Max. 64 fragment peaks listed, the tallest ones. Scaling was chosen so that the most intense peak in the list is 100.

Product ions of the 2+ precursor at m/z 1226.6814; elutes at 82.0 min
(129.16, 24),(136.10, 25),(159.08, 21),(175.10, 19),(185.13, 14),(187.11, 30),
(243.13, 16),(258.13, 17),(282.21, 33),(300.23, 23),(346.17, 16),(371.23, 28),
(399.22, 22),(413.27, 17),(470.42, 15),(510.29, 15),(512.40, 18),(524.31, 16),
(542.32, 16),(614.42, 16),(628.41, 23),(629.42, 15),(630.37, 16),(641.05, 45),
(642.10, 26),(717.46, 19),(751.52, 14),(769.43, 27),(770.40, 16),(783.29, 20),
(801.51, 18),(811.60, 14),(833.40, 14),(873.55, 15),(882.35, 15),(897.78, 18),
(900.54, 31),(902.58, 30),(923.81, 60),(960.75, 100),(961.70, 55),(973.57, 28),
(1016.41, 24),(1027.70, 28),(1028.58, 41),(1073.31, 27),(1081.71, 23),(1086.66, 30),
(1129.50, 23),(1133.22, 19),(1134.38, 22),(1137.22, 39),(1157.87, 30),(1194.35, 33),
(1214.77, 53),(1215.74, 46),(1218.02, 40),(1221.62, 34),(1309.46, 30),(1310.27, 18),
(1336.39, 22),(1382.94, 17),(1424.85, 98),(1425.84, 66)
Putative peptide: VSLVLEQMQPLGALAGQAELTRK (0.99)
Monoisotopic mass: 2451.3519 Da
Backbone bonds with an ion: 13 of 22
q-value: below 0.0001
Measured neutral mass: 2451.348 Da
Interpreted peaks: 129.16 = y1-H2O, 159.08 = a2, 187.11 = b2, 282.21 = b3-H2O, 300.23 = b3, 371.23 = a4, 399.22 = b4, 512.40 = b5, 628.41 = y5-H2O, 717.46 = y6, 751.52 = b7-H2O, 769.43 = b7, 770.40 = b7 13C, 900.54 = b8, 902.58 = y8, 973.57 = y9, 1027.70 = y19++, 1028.58 = b9, 1086.66 = y10, 1157.87 = y11, 1214.77 = y12, 1215.74 = y12 13C, 1218.02 = precursor-H2O++, 1424.85 = y14, 1425.84 = y14 13C

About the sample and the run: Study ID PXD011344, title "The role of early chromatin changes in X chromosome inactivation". Sample origin: Mus musculus. The sample: strain: TX1072 female embryonic stem cell line or derived clone; material: embryonic stem cell nuclear extract; extract: anti-FLAG immunoprecipitation, on-bead digest. Digestion protease: trypsin. Note that the data were acquired on Orbitrap Fusion with HCD fragmentation. Fragments were measured at unit resolution, so match them within 0.5 m/z.